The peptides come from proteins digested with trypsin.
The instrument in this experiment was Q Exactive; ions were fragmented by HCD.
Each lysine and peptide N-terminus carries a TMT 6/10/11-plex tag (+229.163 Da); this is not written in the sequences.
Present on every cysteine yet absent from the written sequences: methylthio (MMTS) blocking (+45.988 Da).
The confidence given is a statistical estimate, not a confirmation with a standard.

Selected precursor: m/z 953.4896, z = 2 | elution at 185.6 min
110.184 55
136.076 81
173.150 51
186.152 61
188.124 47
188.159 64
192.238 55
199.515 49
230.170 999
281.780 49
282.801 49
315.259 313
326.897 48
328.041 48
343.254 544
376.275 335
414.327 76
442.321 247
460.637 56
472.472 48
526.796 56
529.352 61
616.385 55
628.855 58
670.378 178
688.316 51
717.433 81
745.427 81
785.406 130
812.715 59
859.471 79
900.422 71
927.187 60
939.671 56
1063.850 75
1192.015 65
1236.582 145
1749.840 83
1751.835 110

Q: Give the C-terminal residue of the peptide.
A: Lysine, K.

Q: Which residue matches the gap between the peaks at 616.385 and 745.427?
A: Spacing 129.042 -> glutamate (E), residue mass 129.043.

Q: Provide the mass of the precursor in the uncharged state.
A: 1904.965 Da = 2 × (m/z − 1.00728).

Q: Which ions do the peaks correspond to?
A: {"imm. Y": 136.076, "cleaved tag": 230.170, "a1": 315.259, "b1": 343.254, "y1": 376.275, "a2": 414.327, "b2": 442.321, "b3": 529.352, "b4": 616.385, "y3": 670.378, "a5": 717.433, "b5": 745.427, "y4": 785.406, "b6": 859.471, "b9": 1236.582}

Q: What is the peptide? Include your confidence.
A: LVSSENFDDYMK
ID confidence: 0.99

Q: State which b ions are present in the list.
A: b1, b2, b3, b4, b5, b6 and b9.

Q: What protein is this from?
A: Myelin P2 protein (PMP2, P02691), residues 11 to 22; number of other genes with the same peptide: 2.

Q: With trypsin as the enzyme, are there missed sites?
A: No missed sites.